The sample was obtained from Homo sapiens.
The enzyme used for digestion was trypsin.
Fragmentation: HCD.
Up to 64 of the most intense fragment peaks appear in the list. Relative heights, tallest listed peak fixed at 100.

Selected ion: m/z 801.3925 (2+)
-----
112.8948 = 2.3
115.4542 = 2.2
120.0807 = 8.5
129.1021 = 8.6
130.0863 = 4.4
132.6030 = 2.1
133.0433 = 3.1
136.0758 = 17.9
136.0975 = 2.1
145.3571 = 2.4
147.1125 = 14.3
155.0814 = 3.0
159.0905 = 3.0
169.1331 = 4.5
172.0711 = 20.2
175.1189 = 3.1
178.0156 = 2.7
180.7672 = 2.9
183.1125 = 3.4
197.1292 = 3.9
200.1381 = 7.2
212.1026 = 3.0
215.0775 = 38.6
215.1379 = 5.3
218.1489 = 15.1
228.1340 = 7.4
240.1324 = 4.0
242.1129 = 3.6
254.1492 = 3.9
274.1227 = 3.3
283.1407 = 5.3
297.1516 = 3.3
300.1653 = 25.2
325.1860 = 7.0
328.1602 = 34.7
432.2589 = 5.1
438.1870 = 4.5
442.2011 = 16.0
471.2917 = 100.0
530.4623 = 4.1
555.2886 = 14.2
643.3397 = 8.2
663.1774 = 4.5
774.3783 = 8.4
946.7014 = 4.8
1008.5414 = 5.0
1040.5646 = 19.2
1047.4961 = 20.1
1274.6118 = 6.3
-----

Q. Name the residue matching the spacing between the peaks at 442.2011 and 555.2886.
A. Observed difference: 113.0875. Matching residue: leucine or isoleucine (L/I). Residue mass: 113.0841.

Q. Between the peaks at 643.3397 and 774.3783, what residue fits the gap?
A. Here the gap is 131.0386, a match for methionine (M) with its residue mass of 131.0405.

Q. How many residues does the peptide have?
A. Residue count: 15.

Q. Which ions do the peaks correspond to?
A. 147.11 [y(1) +K], 218.15 [y(2) +A], 471.29 [y(5) +PGV], 643.34 [y(7) +GD], 774.38 [y(8) +M], 1047.50 [y(10) +C(+57.02)L], 1274.61 [y(12) +NI], 215.08 [b(2) +(+43.01)-GN], 328.16 [b(3) +I], 442.20 [b(4) +N], 555.29 [b(5) +I], 129.10 [y(1)-H2O], 130.09 [y(1)-NH3], 200.14 [y(2)-H2O], 300.17 [a(3)], 155.08 [internal PG], 228.13 [internal NI], 254.15 [internal PGV], 274.12 [internal IC(+57.02)], 325.19 [internal PGVA], 133.04 [imm(C(cam))]

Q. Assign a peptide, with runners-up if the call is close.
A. (+43.01)-GNINIC(+57.02)LMGDPGVAK
Conf.: 99%